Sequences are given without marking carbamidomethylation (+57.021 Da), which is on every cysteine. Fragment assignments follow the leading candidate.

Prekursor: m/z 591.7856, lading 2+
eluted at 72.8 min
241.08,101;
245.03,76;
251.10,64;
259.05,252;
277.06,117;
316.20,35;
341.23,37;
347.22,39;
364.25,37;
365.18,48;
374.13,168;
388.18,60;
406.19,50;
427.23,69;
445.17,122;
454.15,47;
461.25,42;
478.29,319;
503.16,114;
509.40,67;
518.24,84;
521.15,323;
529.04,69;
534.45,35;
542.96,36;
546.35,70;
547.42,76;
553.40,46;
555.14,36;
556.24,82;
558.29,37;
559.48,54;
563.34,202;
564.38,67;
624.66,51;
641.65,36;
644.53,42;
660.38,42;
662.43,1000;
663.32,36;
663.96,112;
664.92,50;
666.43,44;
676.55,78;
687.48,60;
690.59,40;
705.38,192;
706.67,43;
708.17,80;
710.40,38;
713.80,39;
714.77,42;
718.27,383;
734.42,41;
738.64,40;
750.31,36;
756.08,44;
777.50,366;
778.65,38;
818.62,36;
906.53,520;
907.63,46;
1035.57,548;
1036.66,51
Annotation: [(251.10, "b2+"), (259.05, "y2-H2O+"), (277.06, "y2+"), (347.22, "b3-H2O+"), (365.18, "b3+"), (388.18, "y3-H2O+"), (406.19, "y3+"), (461.25, "b4-NH3+"), (478.29, "b4+"), (503.16, "y4-H2O+"), (518.24, "b9++"), (521.15, "y4+"), (563.34, "a5+"), (662.43, "b6+"), (663.32, "b6+ isotope"), (705.38, "y6+"), (777.50, "b7+"), (778.65, "b7+ isotope"), (906.53, "b8+"), (907.63, "b8+ isotope"), (1035.57, "b9+"), (1036.66, "b9+ isotope")]
First choice: HLNILADEEE, probability 99%
PTMs: none
Formula: C50H79N13O20
Precursor mass error: +0.2 ppm
Explained intensity: 62%
Backbone bonds with an ion: 7 of 9
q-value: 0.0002
Neutral mass: 1181.557 Da

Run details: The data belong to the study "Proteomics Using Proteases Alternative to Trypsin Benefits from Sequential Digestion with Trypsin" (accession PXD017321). The sample analysed here came from Schizosaccharomyces pombe OY26. Sample conditions: strain: oy26; material: whole cell lysate; extract: in-gel digest with GluC. The protein sample was treated with Glu-C for digestion. Measured on LTQ Orbitrap Elite (CID). Fragment m/z values are accurate only to about 0.5.